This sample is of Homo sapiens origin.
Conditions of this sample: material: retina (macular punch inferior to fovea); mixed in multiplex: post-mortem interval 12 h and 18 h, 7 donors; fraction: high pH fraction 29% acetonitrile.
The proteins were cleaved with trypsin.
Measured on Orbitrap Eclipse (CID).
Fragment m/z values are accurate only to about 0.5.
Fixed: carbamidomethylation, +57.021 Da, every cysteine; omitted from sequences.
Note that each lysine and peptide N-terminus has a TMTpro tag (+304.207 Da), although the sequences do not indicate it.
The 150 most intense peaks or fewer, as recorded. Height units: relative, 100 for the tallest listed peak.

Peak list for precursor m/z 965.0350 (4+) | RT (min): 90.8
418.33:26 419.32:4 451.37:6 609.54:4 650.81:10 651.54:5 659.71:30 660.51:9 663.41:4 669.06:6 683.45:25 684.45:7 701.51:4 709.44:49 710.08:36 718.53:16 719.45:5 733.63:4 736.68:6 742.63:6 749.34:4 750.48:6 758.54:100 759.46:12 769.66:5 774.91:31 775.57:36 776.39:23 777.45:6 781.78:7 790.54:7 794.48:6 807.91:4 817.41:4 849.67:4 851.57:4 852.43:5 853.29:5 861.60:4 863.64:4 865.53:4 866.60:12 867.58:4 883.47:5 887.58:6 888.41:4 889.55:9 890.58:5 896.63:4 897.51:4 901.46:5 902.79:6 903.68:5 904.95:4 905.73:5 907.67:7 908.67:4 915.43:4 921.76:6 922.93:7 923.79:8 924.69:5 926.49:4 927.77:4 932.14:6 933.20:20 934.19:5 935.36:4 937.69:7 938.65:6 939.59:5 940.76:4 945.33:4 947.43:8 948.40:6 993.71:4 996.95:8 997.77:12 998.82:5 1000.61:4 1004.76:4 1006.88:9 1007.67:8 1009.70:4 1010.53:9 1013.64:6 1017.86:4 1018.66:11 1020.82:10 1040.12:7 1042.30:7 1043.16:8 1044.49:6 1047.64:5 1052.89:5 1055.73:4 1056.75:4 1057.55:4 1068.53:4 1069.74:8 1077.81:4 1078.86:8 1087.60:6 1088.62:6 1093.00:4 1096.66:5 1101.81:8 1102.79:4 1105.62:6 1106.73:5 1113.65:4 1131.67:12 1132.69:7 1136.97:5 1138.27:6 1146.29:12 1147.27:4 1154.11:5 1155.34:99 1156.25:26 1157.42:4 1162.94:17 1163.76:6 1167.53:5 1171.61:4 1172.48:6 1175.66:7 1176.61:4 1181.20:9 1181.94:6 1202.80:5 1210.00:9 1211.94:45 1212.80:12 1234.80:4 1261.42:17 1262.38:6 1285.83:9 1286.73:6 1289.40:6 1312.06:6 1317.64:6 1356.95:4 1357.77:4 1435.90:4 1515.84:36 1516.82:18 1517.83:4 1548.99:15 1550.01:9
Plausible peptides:
- LPPAPGPLSTTVIPGAAPTLSVPTPDPESEKPD | very high
PTMs: only the fixed ones; Monoisotopic mass: 3856.1007 Da; Error: +2.6 ppm; Explained intensity: 41%; Cleavages seen: 13 of 32; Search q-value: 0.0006; Residues whose order the peaks leave open: P2-A4, P5-L8, S9-T11, P14-A17, P18-L20, S21-V22, P25-D26, P27-E30, K31-D33
Peaks accounted for:
y3: 663.41
y7: 1105.62
y9: 1317.64
y9(2+): 659.71
y10(2+): 710.08
y11: 1515.84
y11(2+): 758.54
y16(2+): 1006.88
y20(2+): 1155.34
y21(2+): 1211.94
y22(2+): 1261.42
b1: 418.33
b4: 683.45
b8: 1047.64
b12: 1435.90
b12(2+): 718.53
b13: 1548.99
b13(2+): 774.91
b20(2+): 1078.86
y20-18(2+): 1146.29
b22-18(2+): 1162.94
b1 iso1: 419.32
b4 iso1: 684.45
y11 iso1: 1516.82
b13 iso1: 1550.01